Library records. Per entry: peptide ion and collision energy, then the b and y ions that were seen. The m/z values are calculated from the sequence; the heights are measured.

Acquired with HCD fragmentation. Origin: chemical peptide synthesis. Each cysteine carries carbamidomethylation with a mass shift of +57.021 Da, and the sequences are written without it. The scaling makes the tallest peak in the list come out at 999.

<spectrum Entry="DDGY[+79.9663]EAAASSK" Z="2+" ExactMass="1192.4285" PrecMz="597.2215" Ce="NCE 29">
<moz>147.113 231.061 234.145 288.083 321.177 392.214 463.251 482.195 531.112 534.288 539.708 660.155 663.331 731.192 802.229 873.266 906.360 963.382</moz>
<rel_int>90 480 290 310 589 679 639 679 200 799 140 90 999 90 60 20 330 869</rel_int>
<annotation>"y1" "b2" "y2" "b3" "y3" "y4" "y5" "y9++" "b4" "y6" "y10++" "b5" "y7" "b6" "b7" "b8" "y8" "y9"</annotation>
</spectrum>

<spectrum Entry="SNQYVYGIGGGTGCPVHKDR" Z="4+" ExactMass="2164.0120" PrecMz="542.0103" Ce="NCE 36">
<moz>175.119 202.082 278.154 290.146 330.141 376.214 418.241 456.229 484.740 493.204 535.264 555.300 563.775 592.273 620.796 654.368 677.338 705.849 751.421 787.381 812.357 911.452 968.473</moz>
<rel_int>420 90 90 160 240 300 250 200 260 210 190 529 280 390 899 160 70 90 999 40 130 140 160</rel_int>
<annotation>"y1" "b2" "y4++" "y2" "b3" "y6++" "y3" "y7++" "y8++" "b4" "y9++" "y4" "y10++" "b5" "y12++" "y5" "y13++" "y14++" "y6" "y15++" "b7" "y7" "y8"</annotation>
</spectrum>

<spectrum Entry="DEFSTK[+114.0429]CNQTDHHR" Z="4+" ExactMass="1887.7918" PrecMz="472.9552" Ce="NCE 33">
<moz>175.119 225.122 245.077 282.635 312.178 392.145 437.199 449.237 454.210 470.881 534.225 564.264 655.294 665.311 705.818 749.334 793.370 907.413 1067.444</moz>
<rel_int>699 270 999 100 450 110 130 619 180 120 569 390 500 470 330 539 210 110 250</rel_int>
<annotation>"y1" "y3++" "b2" "y4++" "y2" "b3" "y9+++" "y3" "y7++" "y10+++" "y8++" "y4" "y9++" "y5" "y10++" "y11++" "y6" "y7" "y8"</annotation>
</spectrum>

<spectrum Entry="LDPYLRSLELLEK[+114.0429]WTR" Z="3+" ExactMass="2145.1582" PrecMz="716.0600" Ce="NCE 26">
<moz>175.119 229.118 276.167 417.217 462.246 473.759 530.301 600.835 704.384 833.426 842.967 845.452 911.005 946.510 959.531 1017.044 1087.578 1200.662</moz>
<rel_int>86 258 86 52 121 69 69 69 121 241 86 52 86 86 999 138 86 103</rel_int>
<annotation>"y1" "b2" "y2" "y5++" "y3" "y6++" "y7++" "b10++" "y4" "y5" "b13++" "b7" "y13++" "y6" "y14++" "y15++" "b9" "b10"</annotation>
</spectrum>

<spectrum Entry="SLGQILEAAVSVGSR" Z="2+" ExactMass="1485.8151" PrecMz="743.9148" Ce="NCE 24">
<moz>175.119 201.123 258.145 262.151 319.172 386.203 418.241 499.287 505.273 551.317 604.341 612.372 615.346 643.857 675.378 741.414 746.416 812.451 875.458 883.488 982.557 988.542 1069.589 1101.626 1229.685 1286.706</moz>
<rel_int>20 190 30 40 190 340 100 340 400 10 260 130 50 60 330 90 470 80 659 90 80 999 20 380 10 110</rel_int>
<annotation>"y1" "b2" "b3" "y2" "y3" "b4" "y4" "b5" "y5" "y11++" "y6" "b6" "y12++" "y13++" "y7" "b7" "y8" "b8" "y9" "b9" "b10" "y10" "b11" "y11" "y12" "y13"</annotation>
</spectrum>

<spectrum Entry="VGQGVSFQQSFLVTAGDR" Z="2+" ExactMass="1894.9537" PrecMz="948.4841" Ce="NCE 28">
<moz>157.097 175.119 285.156 290.146 342.177 347.167 418.204 441.246 519.252 528.278 618.321 675.346 731.405 803.405 806.410 870.439 878.473 898.950 931.463 965.505 1018.495 1093.564 1221.622 1278.648 1368.691 1377.716 1455.723 1554.791 1611.812</moz>
<rel_int>54 143 232 18 339 268 268 250 999 54 446 54 339 107 36 107 268 89 125 589 54 571 535 89 428 89 981 54 125</rel_int>
<annotation>"b2" "y1" "b3" "y2" "b4" "y3" "y4" "b5" "y5" "b6" "y6" "b7" "y7" "b8" "y15++" "y16++" "y8" "y17++" "b9" "y9" "b10" "y10" "y11" "b12" "y12" "b13" "y13" "y14" "y15"</annotation>
</spectrum>

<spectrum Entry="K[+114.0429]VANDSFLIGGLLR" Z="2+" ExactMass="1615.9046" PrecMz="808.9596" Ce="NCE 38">
<moz>175.119 288.203 342.214 401.287 413.251 458.309 515.330 527.294 628.414 642.321 741.498 888.567 975.599 1090.625 1204.668 1275.706 1374.774</moz>
<rel_int>240 50 100 30 120 60 400 20 210 20 200 140 519 230 310 999 190</rel_int>
<annotation>"y1" "y2" "b2" "y3" "b3" "y4" "y5" "b4" "y6" "b5" "y7" "y8" "y9" "y10" "y11" "y12" "y13"</annotation>
</spectrum>